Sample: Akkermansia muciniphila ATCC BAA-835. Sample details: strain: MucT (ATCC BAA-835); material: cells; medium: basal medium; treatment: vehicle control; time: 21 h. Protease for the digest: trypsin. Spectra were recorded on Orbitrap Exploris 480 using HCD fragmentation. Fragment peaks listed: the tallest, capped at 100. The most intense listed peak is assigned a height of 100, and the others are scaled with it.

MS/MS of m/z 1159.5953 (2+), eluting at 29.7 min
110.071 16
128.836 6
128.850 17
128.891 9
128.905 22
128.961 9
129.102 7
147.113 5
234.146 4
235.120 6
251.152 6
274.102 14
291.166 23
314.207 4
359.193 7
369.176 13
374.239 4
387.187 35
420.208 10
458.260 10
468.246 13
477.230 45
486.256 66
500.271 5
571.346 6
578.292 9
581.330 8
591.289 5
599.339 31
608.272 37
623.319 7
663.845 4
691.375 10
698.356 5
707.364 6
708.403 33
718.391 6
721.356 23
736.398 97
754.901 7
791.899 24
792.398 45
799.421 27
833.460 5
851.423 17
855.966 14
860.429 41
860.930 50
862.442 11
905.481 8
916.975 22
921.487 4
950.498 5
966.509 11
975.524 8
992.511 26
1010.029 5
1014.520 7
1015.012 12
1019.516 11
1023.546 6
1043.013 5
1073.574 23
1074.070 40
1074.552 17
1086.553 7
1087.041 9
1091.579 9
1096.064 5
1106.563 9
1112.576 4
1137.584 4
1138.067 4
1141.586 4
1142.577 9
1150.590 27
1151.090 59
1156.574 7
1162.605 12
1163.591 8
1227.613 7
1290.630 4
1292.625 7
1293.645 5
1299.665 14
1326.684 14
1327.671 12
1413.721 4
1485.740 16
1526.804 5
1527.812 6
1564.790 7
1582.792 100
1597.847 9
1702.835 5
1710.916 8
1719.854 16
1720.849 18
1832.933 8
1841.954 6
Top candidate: GDTLVIHPGEHAVSLALMGEGSK
Posterior probability: 99%
Mods: none
Molecular formula: C100H164N28O33S
Precursor mass error: +1.0 ppm
Matched intensity: 85%
Cleavages seen: 20 of 22
Identified fragments:
1582.792,y16
736.398,b7
486.256,b5
1151.090,parent-NH3++
860.930,y17++ isotope
792.398,y8
477.230,y5
860.429,y17++
1074.070,y21++ isotope
608.272,y6
387.187,b4
708.403,a7
599.339,b6
799.421,b16++
1150.590,parent-H2O++
992.511,y10
791.899,y16++
1073.574,y21++
291.166,y3
721.356,y7
916.975,y18++
1720.849,y17 isotope
1074.552,y11-NH3
851.423,y17-H2O++
110.071,Imm-H
1719.854,y17
1485.740,y15
274.102,b3
1326.684,b13
855.966,b17++
1299.665,y13
369.176,b4-H2O
468.246,b5-H2O
1162.605,y12
966.509,y19++
1019.516,b10
458.260,a5
420.208,y4
1597.847,b16
1091.579,y11
581.330,b6-H2O
905.481,y9
1710.916,b17
1832.933,y18
1014.520,b20++
1086.553,b22++
1227.613,b12
1156.574,b11
1564.790,y16-H2O
754.901,b15-H2O++
129.102,y1-H2O
359.193,a4
1527.812,b15 isotope
718.391,b7-H2O
571.346,a6
235.120,internal-HP
1841.954,b18
251.152,internal-IH
707.364,b14++
1526.804,b15
591.289,internal-PGEHAV
147.113,y1
833.460,b8
1043.013,b21++
698.356,b14-H2O++
1702.835,y17-NH3
663.845,b13++
314.207,internal-TLV
234.146,y2
921.487,b18++
1413.721,b14